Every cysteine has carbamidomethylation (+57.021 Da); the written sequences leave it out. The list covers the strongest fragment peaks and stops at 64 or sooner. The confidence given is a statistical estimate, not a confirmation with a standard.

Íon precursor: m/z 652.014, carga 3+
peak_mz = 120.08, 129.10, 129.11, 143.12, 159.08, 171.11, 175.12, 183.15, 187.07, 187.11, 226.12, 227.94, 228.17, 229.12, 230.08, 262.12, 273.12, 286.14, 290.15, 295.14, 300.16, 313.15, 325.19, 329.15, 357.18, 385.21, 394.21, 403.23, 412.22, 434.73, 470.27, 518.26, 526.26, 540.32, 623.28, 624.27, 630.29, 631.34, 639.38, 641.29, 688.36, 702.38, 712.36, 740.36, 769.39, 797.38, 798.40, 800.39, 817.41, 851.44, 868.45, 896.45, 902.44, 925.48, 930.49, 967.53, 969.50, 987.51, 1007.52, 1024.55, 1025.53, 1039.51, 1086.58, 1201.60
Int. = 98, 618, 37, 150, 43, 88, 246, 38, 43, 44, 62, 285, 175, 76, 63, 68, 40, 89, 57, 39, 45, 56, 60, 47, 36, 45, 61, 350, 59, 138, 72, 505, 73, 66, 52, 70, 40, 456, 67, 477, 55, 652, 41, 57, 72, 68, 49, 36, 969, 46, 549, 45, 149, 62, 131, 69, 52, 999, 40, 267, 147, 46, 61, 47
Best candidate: VKPAGSVNDVGLDALDLDR
ID confidence: 99%
Lower-ranked matches: nothing close
Molecular formula: C83H140N24O30
Calculated monoisotopic mass: 1953.0167 Da
Matched intensity: 71%
Cleavages seen: 14 of 18
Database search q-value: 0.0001
Precursor neutral mass: 1953.020 Da
Fragment assignments: 987.51 = y9, 817.41 = y7, 702.38 = y6, 868.45 = b9, 518.26 = y4, 631.34 = y5, 403.23 = y3, 1024.55 = b11, 175.12 = y1, 228.17 = b2, 143.12 = int. GL-CO, 434.73 = b9++, 930.49 = y8, 286.14 = int. GLD, 171.11 = int. GL, 229.12 = int. LD, 526.26 = int. PAGSVN, 967.53 = b10, 639.38 = b7, 540.32 = b6, 230.08 = int. ND, 226.12 = int. PAG, 1086.58 = y10, 412.22 = int. PAGSV, 290.15 = y2, 313.15 = int. PAGS, 969.50 = y9-H2O, 1201.60 = y11, 329.15 = int. VND, 300.16 = int. LDA, 385.21 = int. DVGL, 187.11 = int. SV, 159.08 = int. DA-CO, 187.07 = int. DA, 273.12 = y2-NH3, 1007.52 = b11-NH3, 129.11 = imm R, 800.39 = y7-NH3, 357.18 = int. GLDA

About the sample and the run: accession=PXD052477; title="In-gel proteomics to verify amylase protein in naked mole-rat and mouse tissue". Organisms in this study: Mus musculus and Heterocephalus glaber. The sample: extract: in-gel tryptic digest. The enzyme used for digestion was trypsin. MS instrument: Orbitrap Exploris 480 | fragmentation: HCD.